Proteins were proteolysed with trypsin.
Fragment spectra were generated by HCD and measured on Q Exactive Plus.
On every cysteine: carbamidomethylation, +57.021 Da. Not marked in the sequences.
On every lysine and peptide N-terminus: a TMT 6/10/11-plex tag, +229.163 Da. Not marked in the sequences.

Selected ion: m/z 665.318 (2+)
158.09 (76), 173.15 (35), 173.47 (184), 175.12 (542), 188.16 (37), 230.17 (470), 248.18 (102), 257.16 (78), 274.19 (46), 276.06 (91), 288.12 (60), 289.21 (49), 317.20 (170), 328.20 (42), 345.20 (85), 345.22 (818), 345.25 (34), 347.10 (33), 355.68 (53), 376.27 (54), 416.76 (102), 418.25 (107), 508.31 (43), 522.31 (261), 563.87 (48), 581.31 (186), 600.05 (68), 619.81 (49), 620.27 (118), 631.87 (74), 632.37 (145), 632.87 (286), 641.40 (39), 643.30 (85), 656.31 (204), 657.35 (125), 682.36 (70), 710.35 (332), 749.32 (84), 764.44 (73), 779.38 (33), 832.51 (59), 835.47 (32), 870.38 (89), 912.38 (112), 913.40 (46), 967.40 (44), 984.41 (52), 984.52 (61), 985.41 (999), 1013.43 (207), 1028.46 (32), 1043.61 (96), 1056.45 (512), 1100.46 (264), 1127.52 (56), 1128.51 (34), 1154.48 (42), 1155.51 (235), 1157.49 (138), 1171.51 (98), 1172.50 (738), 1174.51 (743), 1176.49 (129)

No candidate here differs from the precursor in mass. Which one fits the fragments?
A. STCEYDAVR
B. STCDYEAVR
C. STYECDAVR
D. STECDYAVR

(C)

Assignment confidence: near certain, 99%
Assigned peaks:
175.12,y1
274.19,y2
345.22,y3
620.27,y5
749.32,y6
912.38,y7
1013.43,y8
317.20,b1
418.25,b2
581.31,b3
710.35,b4
870.38,b5
985.41,b6
1056.45,b7
1155.51,b8
158.09,y1-NH3
257.16,y2-NH3
328.20,y3-NH3
967.40,b6-H2O
289.21,a1
682.36,a4
1028.46,a7
1127.52,a8
656.31,precursor-H2O++
276.06,int. CD
347.10,int. CDA
230.17,tag ion